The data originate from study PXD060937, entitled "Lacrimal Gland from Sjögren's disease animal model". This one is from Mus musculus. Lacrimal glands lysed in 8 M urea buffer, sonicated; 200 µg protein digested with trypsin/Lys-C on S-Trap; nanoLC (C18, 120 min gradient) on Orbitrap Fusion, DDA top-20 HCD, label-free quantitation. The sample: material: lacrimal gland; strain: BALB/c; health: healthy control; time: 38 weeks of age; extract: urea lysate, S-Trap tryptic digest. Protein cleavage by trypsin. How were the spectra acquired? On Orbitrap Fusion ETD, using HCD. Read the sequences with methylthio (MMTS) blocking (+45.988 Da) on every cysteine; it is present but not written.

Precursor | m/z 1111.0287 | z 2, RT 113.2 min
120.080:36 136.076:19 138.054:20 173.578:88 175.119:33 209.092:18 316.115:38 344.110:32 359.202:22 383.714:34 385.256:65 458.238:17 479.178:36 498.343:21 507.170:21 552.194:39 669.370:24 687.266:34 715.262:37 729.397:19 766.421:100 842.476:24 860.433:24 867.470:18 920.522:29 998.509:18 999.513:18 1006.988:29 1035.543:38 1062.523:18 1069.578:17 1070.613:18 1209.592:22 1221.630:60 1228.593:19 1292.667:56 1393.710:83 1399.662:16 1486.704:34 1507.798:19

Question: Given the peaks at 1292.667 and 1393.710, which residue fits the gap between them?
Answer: gap=101.043; residue=threonine (T); residue mass=101.048

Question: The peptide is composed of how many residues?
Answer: 19 residues.

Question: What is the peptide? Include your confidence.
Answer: (pyro)-QPPPCYLTAWDSSTFLPLR, secure, 99%

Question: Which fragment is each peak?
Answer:
imm(F) 120.08
imm(Y) 136.08
y1 175.12
b2 209.09
int(PPC) 344.11
y3 385.26
y4 498.34
b5 552.19
a6 687.27
b6 715.26
y8 920.52
y17++ 1006.99
y9 1035.54
y10 1221.63
y11 1292.67
y12 1393.71